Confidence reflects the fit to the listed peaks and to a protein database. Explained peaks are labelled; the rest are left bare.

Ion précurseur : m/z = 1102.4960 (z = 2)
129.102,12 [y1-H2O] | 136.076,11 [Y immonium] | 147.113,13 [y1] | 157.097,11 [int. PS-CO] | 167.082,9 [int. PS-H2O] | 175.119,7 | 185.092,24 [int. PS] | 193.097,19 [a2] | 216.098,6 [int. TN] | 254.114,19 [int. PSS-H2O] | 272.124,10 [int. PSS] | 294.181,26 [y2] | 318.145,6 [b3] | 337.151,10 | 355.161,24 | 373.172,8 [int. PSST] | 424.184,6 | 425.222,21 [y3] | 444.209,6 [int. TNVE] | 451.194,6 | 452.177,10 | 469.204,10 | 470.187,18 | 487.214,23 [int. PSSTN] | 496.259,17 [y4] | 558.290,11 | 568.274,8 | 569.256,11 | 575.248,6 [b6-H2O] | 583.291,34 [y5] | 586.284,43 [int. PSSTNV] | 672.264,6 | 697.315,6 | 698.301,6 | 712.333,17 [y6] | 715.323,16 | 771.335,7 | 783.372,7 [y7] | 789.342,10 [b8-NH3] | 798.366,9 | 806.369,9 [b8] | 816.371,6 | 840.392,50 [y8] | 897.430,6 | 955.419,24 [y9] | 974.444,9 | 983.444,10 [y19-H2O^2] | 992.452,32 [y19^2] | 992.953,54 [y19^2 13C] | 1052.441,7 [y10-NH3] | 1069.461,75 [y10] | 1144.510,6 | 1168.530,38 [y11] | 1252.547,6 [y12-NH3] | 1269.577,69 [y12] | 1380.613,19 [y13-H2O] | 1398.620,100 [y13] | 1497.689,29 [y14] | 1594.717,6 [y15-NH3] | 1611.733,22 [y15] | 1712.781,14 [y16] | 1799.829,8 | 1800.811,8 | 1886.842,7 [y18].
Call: GYPSSTNVETVNDGAESAMFK - secure
Mods: none
Chemical formula: C93H142N24O36S
Calculated mass: 2202.9739 Da
Matched intensity: 81%
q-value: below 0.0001
Protein's organism: Mus musculus
Precursor neutral mass: 2202.977 Da

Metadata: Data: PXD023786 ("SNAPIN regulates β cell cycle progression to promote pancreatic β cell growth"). Sampled organism(s): Mus musculus. Sample conditions: strain: Min6; material: pancreatic beta cell line cells; treatment: anti-Flag pull-down; extract: Flag immunoprecipitation eluate. The enzyme used for digestion was trypsin. The instrument was Orbitrap Fusion Lumos, and the fragmentation method was HCD.